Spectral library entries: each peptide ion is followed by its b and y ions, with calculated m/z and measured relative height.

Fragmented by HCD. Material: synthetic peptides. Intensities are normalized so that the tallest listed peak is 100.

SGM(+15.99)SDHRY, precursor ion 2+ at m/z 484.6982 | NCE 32
145.061 17 b2
182.081 9 y1
292.096 14 b3
295.638 4 y4(2+)
338.182 16 y2
339.154 12 y5(2+)
394.161 7 b7(2+)
412.671 20 y6(2+)
441.182 27 y7(2+)
475.241 100 y3
590.268 20 y4
677.300 60 y5
824.336 6 y6

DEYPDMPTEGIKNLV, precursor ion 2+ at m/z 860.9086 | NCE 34
118.086 2 y1
231.170 6 y2
245.077 100 b2
345.213 2 y3
408.140 16 b3
473.308 29 y4
485.782 4 y9(2+)
505.193 2 b4
551.302 3 y10(2+)
586.392 2 y5
620.220 3 b5
643.414 9 y6
657.342 19 y12(2+)
738.874 5 y13(2+)
751.260 4 b6
772.456 4 y7
873.504 3 y8
970.557 33 y9
1101.597 7 y10
1216.624 3 y11
1313.677 14 y12

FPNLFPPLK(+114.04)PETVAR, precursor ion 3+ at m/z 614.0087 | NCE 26
245.128 2 b2
336.687 36 y6(2+)
359.171 1 b3
446.272 4 y4
457.756 13 y7(2+)
472.255 8 b4
562.825 3 y9(2+)
575.315 3 y5
584.829 9 b9(2+)
611.351 24 y10(2+)
619.324 24 b5
672.367 100 y6
684.885 6 y11(2+)
716.377 6 b6
798.449 2 y13(2+)
846.975 1 y14(2+)
914.505 4 y7
926.513 12 b8
1168.651 7 b9
1221.695 1 y10

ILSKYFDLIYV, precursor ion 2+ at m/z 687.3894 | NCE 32
118.086 7 y1
227.175 10 b2
281.150 100 y2
434.234 3 b7(2+)
442.302 4 b4
605.366 5 b5
752.434 10 b6
867.461 45 b7
980.545 61 b8
1093.629 36 b9

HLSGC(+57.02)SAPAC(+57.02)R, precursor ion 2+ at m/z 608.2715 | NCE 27
175.119 2 y1
251.150 69 b2
338.182 5 b3
395.204 2 b4
503.239 9 y4
539.742 4 y10(2+)
555.234 2 b5
574.277 3 y5
661.309 6 y6
713.304 5 b7
821.339 4 y7
878.361 13 y8
965.393 100 y9
1041.424 1 b10
1078.477 17 y10

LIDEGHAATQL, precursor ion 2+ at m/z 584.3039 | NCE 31
132.102 37 y1
227.175 67 b2
736.362 34 b7
807.400 35 b8
908.447 29 b9
941.432 100 y9
1054.516 21 y10

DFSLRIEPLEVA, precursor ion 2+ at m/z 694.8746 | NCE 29
189.123 55 y2
263.103 6 b2
318.166 4 y3
350.135 2 b3
431.227 4 b7(2+)
479.753 24 b8(2+)
528.303 17 y5
536.295 13 b9(2+)
600.817 39 b10(2+)
619.320 6 b5
650.351 8 b11(2+)
732.404 5 b6
861.446 62 b7
926.531 2 y8
958.499 4 b8
1071.583 31 b9
1126.647 3 y10
1200.626 100 b10

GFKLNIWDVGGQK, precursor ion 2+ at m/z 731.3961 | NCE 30
147.113 6 y1
205.097 2 b2
275.171 3 y2
332.193 10 y3
333.192 2 b3
389.214 31 y4
446.276 3 b4
488.283 30 y5
560.319 37 b5
603.310 34 y6
629.351 35 y11(2+)
673.403 24 b6
702.885 6 y12(2+)
789.389 100 y7
859.482 5 b7
902.473 88 y8
974.509 3 b8
1073.578 3 b9
1130.599 2 b10
1257.695 7 y11

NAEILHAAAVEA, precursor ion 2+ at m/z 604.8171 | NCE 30
186.087 27 b2
219.098 18 y2
315.130 17 b3
318.166 4 y3
375.201 2 b7(2+)
410.719 10 b8(2+)
428.214 8 b4
446.238 16 b9(2+)
495.772 2 b10(2+)
541.298 2 b5
668.336 3 y7
678.357 12 b6
749.394 21 b7
781.420 3 y8
820.431 36 b8
891.468 100 b9
894.504 4 y9
990.537 46 b10
1023.547 7 y10
1119.579 3 b11

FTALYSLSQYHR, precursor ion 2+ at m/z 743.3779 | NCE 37
175.119 37 y1
249.123 13 b2
312.178 10 y2
320.160 18 b3
433.245 3 b4
475.241 11 y3
527.259 3 y8(2+)
603.300 11 y4
690.332 43 y5
803.416 24 y6
890.448 92 y7
1053.511 100 y8
1166.595 23 y9
1237.632 30 y10
1338.680 4 y11

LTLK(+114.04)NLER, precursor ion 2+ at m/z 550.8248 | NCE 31
175.119 18 y1
215.139 34 b2
304.162 15 y2
387.217 15 y5(2+)
417.246 11 y3
443.759 54 y6(2+)
494.283 33 y7(2+)
531.289 68 y4
570.361 3 b4
684.404 2 b5
773.426 86 y5
797.488 1 b6
886.510 100 y6
987.558 41 y7

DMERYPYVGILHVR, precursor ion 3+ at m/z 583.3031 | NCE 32
175.119 18 y1
206.127 7 y3(2+)
247.075 3 b2
262.669 9 y4(2+)
266.613 1 b4(2+)
274.187 8 y2
319.211 4 y5(2+)
347.722 14 y6(2+)
348.145 8 b5(2+)
396.671 19 b6(2+)
397.256 8 y7(2+)
411.246 32 y3
478.203 5 b7(2+)
524.330 42 y4
532.218 7 b4
556.247 4 b9(2+)
608.846 1 y10(2+)
637.414 11 y5
686.896 3 y11(2+)
694.436 100 y6
695.282 41 b5
751.417 15 y12(2+)
793.504 30 y7
816.938 2 y13(2+)
955.398 48 b7
956.568 3 y8
1053.620 2 y9
1054.466 5 b8
1111.488 17 b9
1224.572 3 b10

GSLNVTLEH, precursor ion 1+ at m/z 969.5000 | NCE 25
156.077 25 y1
285.119 40 y2
372.188 17 b4
398.203 66 y3
471.256 32 b5
499.251 100 y4
572.304 27 b6
598.320 24 y5
685.388 47 b7
712.362 23 y6
814.430 83 b8
825.446 10 y7